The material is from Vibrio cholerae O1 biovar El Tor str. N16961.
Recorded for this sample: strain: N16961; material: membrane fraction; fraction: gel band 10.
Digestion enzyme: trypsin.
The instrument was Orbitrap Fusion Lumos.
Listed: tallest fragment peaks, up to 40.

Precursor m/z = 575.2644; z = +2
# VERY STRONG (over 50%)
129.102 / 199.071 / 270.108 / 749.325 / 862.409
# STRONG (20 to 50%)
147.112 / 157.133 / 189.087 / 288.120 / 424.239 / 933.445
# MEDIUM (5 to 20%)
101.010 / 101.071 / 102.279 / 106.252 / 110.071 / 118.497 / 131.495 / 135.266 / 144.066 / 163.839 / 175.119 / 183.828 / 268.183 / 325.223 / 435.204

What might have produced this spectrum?
DTALNEAC[Carbamidomethyl]QK
Estimated probability: 0.99

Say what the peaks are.
147.112: y1 | 435.204: y3 | 749.325: y6 | 862.409: y7 | 933.445: y8 | 288.120: b3 | 129.102: y1-H2O | 199.071: b2-H2O | 270.108: b3-H2O | 189.087: a2 | 101.071: immonium Q